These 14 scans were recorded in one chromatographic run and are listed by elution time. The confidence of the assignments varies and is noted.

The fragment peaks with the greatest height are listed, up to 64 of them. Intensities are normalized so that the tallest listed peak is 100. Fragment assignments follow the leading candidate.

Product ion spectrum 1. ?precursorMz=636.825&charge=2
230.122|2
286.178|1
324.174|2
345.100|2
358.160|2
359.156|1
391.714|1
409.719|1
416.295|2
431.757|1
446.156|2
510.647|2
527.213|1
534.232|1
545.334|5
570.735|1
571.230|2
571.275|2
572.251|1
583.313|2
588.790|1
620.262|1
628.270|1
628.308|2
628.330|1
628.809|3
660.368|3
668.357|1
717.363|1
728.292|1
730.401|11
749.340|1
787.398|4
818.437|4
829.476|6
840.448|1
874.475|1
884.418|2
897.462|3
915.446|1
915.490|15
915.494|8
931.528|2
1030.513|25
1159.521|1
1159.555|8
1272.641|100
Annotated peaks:
- y8+, 787.40
- y9+ +K, 915.49
- y10+ +D, 1030.51
- y11+ +E, 1159.56
- b3+ +IED, 358.16
- y11-H2O++, 571.28
- p-NH3++, 628.31
- p+, 1272.64
Interpretation: IEDKNGDVASPK (medium)

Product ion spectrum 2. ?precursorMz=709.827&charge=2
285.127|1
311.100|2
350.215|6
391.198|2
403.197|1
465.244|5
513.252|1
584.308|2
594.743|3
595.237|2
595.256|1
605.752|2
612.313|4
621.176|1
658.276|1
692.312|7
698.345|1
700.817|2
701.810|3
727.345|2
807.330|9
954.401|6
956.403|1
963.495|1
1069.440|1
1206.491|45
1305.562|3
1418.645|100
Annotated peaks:
- y5+, 727.35
- y10+, 1305.56
- b6+, 692.31
- p-H2O++, 700.82
- p+, 1418.65
Interpretation: LMC(+57.02)LSSKYC(+57.02)EK (low)

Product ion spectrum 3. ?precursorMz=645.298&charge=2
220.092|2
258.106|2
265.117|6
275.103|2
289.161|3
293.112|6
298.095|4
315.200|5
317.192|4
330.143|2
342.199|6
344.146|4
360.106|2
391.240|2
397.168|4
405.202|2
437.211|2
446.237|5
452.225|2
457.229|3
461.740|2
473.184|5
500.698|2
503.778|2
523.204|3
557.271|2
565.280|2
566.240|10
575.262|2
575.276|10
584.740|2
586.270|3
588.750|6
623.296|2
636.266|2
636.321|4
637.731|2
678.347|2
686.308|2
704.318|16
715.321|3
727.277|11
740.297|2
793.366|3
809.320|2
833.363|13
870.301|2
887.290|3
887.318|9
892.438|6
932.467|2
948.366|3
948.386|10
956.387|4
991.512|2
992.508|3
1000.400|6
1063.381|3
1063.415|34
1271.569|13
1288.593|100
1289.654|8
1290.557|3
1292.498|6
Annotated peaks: no ion series assigned
Interpretation: not identified

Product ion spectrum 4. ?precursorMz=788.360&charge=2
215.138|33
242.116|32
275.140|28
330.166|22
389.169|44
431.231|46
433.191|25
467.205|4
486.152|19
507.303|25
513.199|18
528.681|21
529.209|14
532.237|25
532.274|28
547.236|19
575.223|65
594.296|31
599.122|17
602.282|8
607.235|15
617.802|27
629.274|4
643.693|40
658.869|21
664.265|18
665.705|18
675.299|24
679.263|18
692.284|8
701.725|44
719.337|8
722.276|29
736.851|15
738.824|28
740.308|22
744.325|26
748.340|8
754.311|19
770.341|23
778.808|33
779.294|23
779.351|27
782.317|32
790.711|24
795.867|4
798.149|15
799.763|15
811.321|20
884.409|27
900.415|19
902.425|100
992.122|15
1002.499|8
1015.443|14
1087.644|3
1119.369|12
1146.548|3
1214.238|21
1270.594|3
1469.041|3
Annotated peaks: no ion series assigned
Interpretation: not identified

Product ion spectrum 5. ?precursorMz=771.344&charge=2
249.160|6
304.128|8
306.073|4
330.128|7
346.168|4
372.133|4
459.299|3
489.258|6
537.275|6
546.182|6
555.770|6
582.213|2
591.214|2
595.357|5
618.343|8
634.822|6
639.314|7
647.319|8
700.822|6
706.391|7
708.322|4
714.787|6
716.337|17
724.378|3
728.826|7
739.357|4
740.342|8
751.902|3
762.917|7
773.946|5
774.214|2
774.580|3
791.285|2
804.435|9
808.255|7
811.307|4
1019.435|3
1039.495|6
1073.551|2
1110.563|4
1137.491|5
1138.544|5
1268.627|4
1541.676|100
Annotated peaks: no ion series assigned
Interpretation: unassigned

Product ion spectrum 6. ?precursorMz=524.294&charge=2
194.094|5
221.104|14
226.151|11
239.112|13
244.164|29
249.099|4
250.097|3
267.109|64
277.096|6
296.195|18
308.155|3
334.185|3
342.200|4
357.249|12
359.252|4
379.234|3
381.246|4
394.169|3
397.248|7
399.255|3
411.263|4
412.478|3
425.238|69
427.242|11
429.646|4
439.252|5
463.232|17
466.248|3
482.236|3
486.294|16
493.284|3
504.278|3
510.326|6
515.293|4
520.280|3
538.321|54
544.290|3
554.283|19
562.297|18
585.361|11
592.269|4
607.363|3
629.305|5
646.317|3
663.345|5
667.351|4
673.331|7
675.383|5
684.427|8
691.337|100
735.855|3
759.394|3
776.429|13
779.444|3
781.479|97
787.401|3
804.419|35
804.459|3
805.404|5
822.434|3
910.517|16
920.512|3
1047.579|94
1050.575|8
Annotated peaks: no ion series assigned
Interpretation: unassigned

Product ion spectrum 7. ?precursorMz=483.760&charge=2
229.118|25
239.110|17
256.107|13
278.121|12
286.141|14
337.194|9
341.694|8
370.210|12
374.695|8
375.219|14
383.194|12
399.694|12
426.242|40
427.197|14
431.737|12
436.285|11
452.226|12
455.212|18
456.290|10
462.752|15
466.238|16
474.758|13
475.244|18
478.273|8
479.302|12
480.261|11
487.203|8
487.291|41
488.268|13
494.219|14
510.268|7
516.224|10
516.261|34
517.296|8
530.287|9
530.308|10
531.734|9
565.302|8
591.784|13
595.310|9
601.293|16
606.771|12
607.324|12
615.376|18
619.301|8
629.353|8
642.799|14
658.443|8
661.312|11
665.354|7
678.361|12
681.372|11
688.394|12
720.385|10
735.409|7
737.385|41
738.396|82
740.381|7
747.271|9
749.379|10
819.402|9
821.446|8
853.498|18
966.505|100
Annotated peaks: no ion series assigned
Interpretation: no peptide assigned

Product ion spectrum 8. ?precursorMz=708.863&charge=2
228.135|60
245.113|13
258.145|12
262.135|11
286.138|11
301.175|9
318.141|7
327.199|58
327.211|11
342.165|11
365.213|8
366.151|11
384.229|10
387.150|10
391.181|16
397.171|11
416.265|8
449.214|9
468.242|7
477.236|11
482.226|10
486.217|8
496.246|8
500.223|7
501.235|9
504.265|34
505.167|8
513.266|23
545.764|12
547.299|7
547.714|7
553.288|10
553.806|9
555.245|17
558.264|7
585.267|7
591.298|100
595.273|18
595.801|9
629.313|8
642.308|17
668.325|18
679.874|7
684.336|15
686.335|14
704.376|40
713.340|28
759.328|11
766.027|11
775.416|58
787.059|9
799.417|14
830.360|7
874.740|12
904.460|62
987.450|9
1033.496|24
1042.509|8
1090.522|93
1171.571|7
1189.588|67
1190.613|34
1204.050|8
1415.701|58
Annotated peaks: no ion series assigned
Interpretation: no peptide assigned

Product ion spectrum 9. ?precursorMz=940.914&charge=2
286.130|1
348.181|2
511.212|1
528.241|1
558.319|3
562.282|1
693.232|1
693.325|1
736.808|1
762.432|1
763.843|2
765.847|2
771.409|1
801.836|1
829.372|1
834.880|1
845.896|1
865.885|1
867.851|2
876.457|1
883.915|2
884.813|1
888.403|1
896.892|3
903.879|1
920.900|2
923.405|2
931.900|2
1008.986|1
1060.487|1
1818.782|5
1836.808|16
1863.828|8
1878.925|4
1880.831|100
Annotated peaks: no ion series assigned
Interpretation: unidentified

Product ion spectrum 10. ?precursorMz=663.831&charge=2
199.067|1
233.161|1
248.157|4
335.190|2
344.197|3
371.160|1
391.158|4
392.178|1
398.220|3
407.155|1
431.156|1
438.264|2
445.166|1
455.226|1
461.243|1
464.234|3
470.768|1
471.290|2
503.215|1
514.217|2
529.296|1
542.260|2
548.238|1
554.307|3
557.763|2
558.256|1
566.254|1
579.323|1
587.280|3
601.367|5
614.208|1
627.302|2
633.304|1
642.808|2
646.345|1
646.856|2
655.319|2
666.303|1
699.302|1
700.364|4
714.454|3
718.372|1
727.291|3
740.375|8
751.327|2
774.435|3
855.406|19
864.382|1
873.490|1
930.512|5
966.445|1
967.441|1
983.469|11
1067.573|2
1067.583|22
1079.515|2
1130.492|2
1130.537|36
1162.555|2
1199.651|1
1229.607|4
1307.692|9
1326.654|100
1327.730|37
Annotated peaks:
- y2+ +TK, 248.16
- y3+ +S, 335.19
- y4+ +E, 464.23
- y5+ +Y, 627.30
- y6+ +L, 740.38
- y7+ +D, 855.41
- y8+ +Q, 983.47
- y9+ +F, 1130.54
- y10+ +V, 1229.61
- b3+ +PVF, 344.20
- b5+ +QD, 587.28
- b6+ +L, 700.36
- b9+ +YES, 1079.52
- y8-NH3+, 966.45
- b4-NH3+, 455.23
- b10-H2O+, 1162.56
- p-NH3++, 655.32
- p+, 1326.65
- int(FQD), 391.16
- int(DLY), 392.18
- y8-NH3+ isotope, 967.44
Interpretation: PVFQDLYESTK (fairly high)
Stretches of unproven order: T10-K11

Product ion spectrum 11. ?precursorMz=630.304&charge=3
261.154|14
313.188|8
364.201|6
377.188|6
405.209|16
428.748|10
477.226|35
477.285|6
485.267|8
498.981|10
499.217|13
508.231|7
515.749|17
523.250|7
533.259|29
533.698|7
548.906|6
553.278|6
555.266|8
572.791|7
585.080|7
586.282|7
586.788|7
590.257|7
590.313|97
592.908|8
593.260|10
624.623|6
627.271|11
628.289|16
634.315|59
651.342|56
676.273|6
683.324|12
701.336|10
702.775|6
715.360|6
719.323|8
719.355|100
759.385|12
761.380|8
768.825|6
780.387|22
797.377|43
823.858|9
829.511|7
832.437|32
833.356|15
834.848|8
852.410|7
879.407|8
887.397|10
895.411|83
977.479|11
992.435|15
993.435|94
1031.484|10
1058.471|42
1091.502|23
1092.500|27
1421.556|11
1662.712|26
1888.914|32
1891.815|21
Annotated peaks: no ion series assigned
Interpretation: no peptide assigned
Seems to contain ions of: VHSLDVEDYIELTDNK, charge 3, m/z 630.64; its peaks: y2+ 261.15, y5+ 590.31, b6+ 651.34, y6+ 719.36, b7+ 780.39, y7+ 832.44, b8+ 895.41

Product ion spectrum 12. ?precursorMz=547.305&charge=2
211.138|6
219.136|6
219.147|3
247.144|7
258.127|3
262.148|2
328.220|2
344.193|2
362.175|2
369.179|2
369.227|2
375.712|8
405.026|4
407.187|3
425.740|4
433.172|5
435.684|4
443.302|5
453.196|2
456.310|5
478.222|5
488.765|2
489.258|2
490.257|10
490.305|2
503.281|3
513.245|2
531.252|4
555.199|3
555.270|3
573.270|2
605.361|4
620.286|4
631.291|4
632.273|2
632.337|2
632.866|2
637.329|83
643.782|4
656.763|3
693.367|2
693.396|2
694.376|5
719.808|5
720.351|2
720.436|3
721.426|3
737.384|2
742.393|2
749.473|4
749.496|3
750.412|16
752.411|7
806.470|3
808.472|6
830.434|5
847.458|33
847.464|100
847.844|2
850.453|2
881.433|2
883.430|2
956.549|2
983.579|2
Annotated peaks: no ion series assigned
Interpretation: none found

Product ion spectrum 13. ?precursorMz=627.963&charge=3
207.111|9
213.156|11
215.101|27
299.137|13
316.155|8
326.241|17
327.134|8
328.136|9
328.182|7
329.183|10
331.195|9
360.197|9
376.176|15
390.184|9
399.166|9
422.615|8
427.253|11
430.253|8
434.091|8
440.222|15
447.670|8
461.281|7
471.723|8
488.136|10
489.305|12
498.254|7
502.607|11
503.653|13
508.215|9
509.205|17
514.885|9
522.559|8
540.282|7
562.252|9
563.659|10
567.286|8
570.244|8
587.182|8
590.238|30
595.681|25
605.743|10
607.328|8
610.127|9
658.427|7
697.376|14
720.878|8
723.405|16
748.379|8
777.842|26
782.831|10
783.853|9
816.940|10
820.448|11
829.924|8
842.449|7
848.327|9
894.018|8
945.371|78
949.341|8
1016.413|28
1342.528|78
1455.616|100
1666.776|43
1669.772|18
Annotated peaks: no ion series assigned
Interpretation: unassigned

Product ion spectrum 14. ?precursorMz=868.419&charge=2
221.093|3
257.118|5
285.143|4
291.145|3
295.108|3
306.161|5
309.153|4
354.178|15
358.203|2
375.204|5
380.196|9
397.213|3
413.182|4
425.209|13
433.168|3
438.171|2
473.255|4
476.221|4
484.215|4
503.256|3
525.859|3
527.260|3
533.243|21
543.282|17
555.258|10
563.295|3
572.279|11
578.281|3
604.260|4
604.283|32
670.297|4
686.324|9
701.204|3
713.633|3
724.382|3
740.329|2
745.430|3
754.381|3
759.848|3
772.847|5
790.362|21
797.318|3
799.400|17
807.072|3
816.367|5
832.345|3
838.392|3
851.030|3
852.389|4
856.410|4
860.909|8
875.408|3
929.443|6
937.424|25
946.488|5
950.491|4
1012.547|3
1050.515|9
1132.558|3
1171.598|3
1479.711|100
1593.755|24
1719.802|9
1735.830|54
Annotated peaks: no ion series assigned
Interpretation: unidentified

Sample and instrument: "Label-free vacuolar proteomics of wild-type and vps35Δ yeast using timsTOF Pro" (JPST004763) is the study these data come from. Organism(s): Saccharomyces cerevisiae. Vacuoles were isolated from wild-type and vps35 deletion Saccharomyces cerevisiae grown to stationary phase and analysed by label-free proteomics. The aim was to identify retromer cargoes that accumulate in vacuoles when the retromer subunit Vps35 is missing. The digestion used trypsin. Source instrument: timsTOF Pro.